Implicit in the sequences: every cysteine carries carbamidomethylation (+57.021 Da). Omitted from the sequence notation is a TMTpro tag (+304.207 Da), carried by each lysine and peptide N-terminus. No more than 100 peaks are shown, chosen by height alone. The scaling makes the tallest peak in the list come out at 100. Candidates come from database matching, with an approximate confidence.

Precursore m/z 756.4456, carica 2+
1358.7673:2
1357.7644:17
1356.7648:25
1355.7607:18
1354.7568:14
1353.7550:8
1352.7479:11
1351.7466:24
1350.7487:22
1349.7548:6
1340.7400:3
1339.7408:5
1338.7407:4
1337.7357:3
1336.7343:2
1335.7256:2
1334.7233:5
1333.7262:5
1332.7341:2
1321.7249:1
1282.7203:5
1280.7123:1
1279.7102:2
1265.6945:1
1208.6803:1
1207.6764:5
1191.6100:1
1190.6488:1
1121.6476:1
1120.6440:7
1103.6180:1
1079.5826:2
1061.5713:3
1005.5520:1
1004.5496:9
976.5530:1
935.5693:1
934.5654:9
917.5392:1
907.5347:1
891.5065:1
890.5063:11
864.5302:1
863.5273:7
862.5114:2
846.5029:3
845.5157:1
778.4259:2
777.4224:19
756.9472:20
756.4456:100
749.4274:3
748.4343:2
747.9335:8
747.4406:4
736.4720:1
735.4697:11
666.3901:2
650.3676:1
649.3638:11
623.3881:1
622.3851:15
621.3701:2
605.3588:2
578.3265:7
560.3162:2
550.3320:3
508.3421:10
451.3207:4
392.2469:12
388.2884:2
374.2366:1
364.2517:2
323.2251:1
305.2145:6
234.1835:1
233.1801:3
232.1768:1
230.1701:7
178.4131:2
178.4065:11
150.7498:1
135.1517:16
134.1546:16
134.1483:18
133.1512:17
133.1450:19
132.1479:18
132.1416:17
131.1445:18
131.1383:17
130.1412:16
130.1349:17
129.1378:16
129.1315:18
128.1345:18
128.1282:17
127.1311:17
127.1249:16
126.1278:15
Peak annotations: {"451.3207": "y1 +K", "508.3421": "y2 +G", "622.3851": "y3 +N", "735.4697": "y4 +L", "863.5273": "y5 +Q", "934.5654": "y6 +A", "1120.6440": "y7 +W", "392.2469": "b1 +S", "578.3265": "b2 +W", "649.3638": "b3 +A", "777.4224": "b4 +Q", "890.5063": "b5 +L", "1004.5496": "b6 +N", "1061.5713": "b7 +G", "605.3588": "y3-NH3", "846.5029": "y5-NH3", "917.5392": "y6-NH3", "1103.6180": "y7-NH3", "560.3162": "b2-H2O", "364.2517": "a1", "550.3320": "a2", "621.3701": "a3", "749.4274": "a4", "862.5114": "a5", "976.5530": "a6", "747.4406": "p-H2O++", "747.9335": "p-NH3++", "756.4456": "p++", "305.2145": "intact tag", "126.1278": "tag reporter", "127.1249": "tag reporter", "127.1311": "tag reporter", "128.1282": "tag reporter", "128.1345": "tag reporter", "129.1315": "tag reporter", "129.1378": "tag reporter", "130.1349": "tag reporter", "130.1412": "tag reporter", "131.1383": "tag reporter", "131.1445": "tag reporter", "132.1416": "tag reporter", "132.1479": "tag reporter", "133.1450": "tag reporter", "133.1512": "tag reporter", "134.1483": "tag reporter", "134.1546": "tag reporter", "135.1517": "tag reporter", "623.3881": "y3 M+1", "650.3676": "b3 M+1", "736.4720": "y4 M+1", "748.4343": "p-NH3++ M+1", "756.9472": "p++ M+1", "778.4259": "b4 M+1", "864.5302": "y5 M+1", "891.5065": "b5 M+1", "935.5693": "y6 M+1", "1005.5520": "b6 M+1", "1121.6476": "y7 M+1"}
Possible peptides:
1. SWAQLNGK (prob. 0.99)
Mods: only the fixed ones
Theoretical neutral mass: 1510.8753 Da
Explained intensity: 72%
Backbone bonds with an ion: 7 of 7
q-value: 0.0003
Protein: Protein PRRC2B (PRRC2B, Q5JSZ5)
Protein positions: 143-150
Organism: Homo sapiens
Precursor neutral mass: 1510.877 Da

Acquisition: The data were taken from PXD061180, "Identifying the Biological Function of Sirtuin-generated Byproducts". organism=Homo sapiens. Sample details: strain: HCT116; material: cell lysate; extract: soluble fraction after 48-58 °C heat gradient; multiplexed treatments: water control, O-acetyl-ADP-ribose, ADP-ribose, nicotinamide, NAD, AMP (1 mM each). The protease used was trypsin. The instrument was Orbitrap Fusion Lumos, and the fragmentation method was HCD.